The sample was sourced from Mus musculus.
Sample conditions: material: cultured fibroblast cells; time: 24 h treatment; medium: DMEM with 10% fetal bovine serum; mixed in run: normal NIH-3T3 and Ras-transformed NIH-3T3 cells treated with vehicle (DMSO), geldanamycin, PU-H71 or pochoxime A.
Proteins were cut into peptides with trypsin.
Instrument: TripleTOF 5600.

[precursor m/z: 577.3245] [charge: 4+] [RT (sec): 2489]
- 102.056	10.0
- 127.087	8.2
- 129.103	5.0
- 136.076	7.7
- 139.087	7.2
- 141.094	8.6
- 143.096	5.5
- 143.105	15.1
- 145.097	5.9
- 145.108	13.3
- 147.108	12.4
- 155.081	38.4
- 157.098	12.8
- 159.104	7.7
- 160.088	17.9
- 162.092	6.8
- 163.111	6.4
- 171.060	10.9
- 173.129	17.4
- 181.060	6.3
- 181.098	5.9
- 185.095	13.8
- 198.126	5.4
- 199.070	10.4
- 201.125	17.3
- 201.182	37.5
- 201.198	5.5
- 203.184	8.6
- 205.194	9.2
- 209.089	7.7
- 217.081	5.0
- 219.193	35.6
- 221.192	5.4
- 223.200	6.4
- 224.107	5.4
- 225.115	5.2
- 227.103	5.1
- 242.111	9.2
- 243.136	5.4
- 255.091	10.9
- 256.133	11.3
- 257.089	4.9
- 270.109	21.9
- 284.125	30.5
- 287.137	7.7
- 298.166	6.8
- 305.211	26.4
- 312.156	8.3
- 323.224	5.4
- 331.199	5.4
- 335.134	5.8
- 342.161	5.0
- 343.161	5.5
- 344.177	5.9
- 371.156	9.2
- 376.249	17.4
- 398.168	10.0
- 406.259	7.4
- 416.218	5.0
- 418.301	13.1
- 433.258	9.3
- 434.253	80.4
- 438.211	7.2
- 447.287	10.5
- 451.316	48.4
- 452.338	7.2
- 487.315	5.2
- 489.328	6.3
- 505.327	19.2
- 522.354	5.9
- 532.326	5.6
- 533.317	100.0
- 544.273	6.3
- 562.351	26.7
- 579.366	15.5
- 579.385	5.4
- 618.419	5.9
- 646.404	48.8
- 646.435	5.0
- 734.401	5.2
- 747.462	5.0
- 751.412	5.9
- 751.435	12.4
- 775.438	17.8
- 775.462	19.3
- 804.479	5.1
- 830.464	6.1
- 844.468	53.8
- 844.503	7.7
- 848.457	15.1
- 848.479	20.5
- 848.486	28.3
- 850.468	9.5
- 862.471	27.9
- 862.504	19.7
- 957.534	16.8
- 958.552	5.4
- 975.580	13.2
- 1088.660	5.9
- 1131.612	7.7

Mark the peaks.
102.056 is immonium E | 270.109 is int PGD | 284.125 is int PGE | 371.156 is int SPGE | 398.168 is int PGDQ | 406.259 is a1 | 434.253 is b1 | 451.316 is y1 | 505.327 is a2 | 533.317 is b2 | 562.351 is y2-NH3 | 579.385 is y2 | 618.419 is a3 | 646.404 is b3 | 734.401 is y4-NH3 | 747.462 is a4 | 751.435 is y4 | 775.462 is b4 | 830.464 is y5-H2O | 844.468 is b5-H2O | 848.479 is y5 | 862.471 is b5 | 975.580 is b6 | 1088.660 is b7 | 1131.612 is y8

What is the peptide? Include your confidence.
(itraq8)-EVLESILSPGEPGDQK(itraq8)
Confidence: high, 99%

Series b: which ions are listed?
b1, b2, b3, b4, b5, b6 and b7.